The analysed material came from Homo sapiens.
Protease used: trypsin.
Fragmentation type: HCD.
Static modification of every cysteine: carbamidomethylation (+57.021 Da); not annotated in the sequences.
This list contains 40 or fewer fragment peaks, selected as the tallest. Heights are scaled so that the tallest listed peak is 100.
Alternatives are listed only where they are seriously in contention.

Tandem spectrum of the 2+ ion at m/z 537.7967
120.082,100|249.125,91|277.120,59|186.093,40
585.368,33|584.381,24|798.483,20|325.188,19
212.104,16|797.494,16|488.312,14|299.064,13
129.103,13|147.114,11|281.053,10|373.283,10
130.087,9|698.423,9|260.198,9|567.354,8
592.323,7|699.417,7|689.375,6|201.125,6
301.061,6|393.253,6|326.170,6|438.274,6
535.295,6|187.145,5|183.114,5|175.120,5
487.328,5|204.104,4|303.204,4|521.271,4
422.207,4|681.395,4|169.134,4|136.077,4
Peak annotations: 120.082 immonium F, 129.103 y1-H2O, 130.087 y1-NH3, 147.114 y1, 212.104 int(PN), 249.125 a2, 260.198 y2, 277.120 b2, 325.188 int(PNL), 373.283 y3, 438.274 int(PNLI), 487.328 y4, 567.354 y5-NH3, 584.381 y5, 798.483 y7
Putative peptide: FEVN(deam)PNLIK (confidence 75%); or FEVNPN(deam)LIK (confidence 20%)
Source protein: CTP synthase 2 (CTPS2, Q9NRF8) | Protein positions: 482-490 | Species: Homo sapiens